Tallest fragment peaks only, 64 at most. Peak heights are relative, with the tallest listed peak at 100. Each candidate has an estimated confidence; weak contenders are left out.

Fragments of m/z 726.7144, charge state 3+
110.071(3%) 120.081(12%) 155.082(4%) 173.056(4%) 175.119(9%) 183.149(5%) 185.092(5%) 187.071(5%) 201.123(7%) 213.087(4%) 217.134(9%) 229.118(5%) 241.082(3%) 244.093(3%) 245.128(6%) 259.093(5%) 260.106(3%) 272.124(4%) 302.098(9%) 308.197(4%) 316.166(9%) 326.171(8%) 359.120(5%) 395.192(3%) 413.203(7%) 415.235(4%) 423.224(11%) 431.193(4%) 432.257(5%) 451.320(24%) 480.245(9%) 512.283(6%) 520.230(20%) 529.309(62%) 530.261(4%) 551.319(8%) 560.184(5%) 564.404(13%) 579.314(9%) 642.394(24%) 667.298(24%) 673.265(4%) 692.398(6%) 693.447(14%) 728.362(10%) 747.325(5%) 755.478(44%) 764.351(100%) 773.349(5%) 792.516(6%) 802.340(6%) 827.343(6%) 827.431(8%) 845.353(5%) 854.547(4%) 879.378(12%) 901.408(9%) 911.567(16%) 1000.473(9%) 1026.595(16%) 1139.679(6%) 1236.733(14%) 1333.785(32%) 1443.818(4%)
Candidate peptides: {"DGEEELATPPLDGVILPGVTR": 0.99}
Mods: none | Chemical formula: C95H156N24O34 | Calculated monoisotopic mass: 2177.1216 Da | Precursor mass error: -0.1 ppm | Bond coverage: 15 of 20 | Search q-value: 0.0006 | Measured neutral mass: 2177.121 Da | Order taken from the database: D1-G2, A7-T8, G18-T20
Fragment annotation:
ion	m/z
y1	175.119
y4	432.257
y5	529.309
y6	642.394
y7	755.478
y8	854.547
y9	911.567
y10	1026.595
y11	1139.679
y12	1236.733
y13	1333.785
b2	173.056
b3	302.098
b5	560.184
b6	673.265
b8	845.353
y4-17	415.235
y5-17	512.283
b8-18	827.343
internal-DGV	272.124
internal-PPL	308.197
internal-PLD	326.171
internal-PPLD	423.224
internal-PPLDG	480.245
internal-PPLDGV	579.314

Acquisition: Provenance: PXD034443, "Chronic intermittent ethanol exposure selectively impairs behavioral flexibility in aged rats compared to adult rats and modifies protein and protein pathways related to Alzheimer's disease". Sample origin: Rattus norvegicus. Sample conditions: material: hippocampus; time: young adult (8 weeks old at start); tmt mix: ethanol gavage and water gavage rats; fraction: 12. Proteolysis: trypsin. MS used: Q Exactive HF.